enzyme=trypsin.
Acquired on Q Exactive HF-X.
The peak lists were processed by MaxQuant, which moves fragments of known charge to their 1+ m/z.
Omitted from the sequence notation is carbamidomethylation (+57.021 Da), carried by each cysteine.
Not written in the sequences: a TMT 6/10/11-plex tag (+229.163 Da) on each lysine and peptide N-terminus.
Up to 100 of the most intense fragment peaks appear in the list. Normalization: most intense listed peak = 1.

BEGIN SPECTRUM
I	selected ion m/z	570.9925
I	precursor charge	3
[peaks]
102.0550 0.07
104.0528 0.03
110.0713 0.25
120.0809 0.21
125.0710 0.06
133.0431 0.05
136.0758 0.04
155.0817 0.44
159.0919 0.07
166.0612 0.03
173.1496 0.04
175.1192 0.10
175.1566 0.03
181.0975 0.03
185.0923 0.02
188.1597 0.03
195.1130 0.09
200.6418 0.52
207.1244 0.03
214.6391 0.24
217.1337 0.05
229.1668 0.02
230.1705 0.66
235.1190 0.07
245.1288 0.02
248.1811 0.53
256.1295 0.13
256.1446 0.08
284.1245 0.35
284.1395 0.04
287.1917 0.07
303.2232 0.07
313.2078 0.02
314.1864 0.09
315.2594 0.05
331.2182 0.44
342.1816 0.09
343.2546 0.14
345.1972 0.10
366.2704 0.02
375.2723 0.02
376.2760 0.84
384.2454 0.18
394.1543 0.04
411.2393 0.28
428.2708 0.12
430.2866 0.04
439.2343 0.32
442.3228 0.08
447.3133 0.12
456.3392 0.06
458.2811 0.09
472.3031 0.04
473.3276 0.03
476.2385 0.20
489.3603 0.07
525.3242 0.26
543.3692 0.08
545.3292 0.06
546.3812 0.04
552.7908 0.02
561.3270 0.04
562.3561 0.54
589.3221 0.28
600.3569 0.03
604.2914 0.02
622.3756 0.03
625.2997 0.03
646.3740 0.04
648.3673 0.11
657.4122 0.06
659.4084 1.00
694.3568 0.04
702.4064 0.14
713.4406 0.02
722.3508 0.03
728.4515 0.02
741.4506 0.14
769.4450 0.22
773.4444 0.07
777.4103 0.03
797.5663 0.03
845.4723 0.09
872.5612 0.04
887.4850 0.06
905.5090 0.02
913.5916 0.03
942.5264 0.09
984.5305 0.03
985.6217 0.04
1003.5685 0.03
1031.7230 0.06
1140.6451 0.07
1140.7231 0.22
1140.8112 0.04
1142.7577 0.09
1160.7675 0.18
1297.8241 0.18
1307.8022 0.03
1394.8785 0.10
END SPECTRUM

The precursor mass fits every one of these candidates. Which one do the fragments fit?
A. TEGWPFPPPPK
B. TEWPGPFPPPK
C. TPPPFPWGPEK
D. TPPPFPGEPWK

TPPPFPGEPWK, choice D.

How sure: near certain, 99%
Labelled peaks: 102.0550 (imm E), 120.0809 (imm F), 159.0919 (imm W), 230.1705 (whole tag), 284.1245 (int PGE), 303.2232 (a1), 331.2182 (b1), 342.1816 (int PPF), 376.2760 (y1), 428.2708 (b2), 439.2343 (int PPPF), 525.3242 (b3), 545.3292 (y2-NH3), 562.3561 (y2), 622.3756 (b4), 625.2997 (int PPFPGE), 659.4084 (y3), 741.4506 (a5), 769.4450 (b5), 845.4723 (y5), 905.5090 (b7-H2O), 942.5264 (y6)